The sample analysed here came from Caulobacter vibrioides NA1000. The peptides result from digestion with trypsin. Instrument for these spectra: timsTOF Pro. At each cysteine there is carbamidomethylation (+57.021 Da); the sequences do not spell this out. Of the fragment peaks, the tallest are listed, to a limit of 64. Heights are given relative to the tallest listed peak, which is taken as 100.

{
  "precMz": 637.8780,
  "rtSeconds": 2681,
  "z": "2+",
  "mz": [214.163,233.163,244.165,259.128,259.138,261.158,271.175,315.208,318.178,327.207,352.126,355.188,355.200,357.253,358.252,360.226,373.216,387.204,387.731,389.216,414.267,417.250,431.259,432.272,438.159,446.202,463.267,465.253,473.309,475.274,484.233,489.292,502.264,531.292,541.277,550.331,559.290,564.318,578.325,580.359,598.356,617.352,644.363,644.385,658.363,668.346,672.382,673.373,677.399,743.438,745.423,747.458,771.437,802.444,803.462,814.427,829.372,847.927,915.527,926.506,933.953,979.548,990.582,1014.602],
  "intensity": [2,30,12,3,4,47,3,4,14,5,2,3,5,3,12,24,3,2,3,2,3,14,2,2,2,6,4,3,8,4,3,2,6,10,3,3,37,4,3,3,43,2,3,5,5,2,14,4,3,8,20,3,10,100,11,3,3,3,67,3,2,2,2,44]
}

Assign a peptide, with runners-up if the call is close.
1) FLVIGFPSGIPK: 99%

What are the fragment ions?
233.16 → a2
244.17 → y2
261.16 → b2
318.18 → int IGF
355.20 → int PSGI
357.25 → y3
360.23 → b3
373.22 → y7++
414.27 → y4
417.25 → int VIGF
473.31 → b4
598.36 → y6
677.40 → b6
745.42 → y7
802.44 → y8
915.53 → y9
1014.60 → y10